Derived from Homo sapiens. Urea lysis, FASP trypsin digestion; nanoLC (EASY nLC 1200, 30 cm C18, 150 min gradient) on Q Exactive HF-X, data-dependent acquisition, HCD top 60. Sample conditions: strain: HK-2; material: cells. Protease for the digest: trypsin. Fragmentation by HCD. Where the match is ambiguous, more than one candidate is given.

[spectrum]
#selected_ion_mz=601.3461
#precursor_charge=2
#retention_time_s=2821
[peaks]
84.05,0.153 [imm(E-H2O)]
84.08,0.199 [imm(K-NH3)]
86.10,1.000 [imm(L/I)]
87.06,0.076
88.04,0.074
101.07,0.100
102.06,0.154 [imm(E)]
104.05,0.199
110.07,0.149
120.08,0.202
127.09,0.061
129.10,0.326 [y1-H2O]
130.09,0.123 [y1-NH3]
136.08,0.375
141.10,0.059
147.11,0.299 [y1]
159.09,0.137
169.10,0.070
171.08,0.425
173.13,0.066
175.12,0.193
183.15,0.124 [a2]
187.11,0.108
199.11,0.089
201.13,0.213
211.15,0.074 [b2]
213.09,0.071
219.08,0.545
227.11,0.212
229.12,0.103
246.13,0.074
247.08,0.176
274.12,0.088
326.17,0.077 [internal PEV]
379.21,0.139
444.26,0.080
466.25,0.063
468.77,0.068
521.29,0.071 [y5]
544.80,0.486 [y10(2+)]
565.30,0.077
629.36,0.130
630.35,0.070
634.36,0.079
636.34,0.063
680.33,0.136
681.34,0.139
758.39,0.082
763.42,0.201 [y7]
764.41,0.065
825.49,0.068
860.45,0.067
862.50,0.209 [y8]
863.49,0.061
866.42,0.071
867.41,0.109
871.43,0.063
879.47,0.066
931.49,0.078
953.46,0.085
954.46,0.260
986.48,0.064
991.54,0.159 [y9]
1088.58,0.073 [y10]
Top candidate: LPEVELSVSTK
Conf.: near certain, 99%
Other possibilities: nothing close
Mods: none | Monoisotopic mass: 1200.6602 Da | Bonds covered: 6 of 10 | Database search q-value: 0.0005 | Protein: Neuroblast differentiation-associated protein AHNAK (AHNAK, Q09666) | Location: 5878-5888 | Protein's organism: Homo sapiens | Measured neutral mass: 1200.678 Da | Peptide ends: one end was not made by the enzyme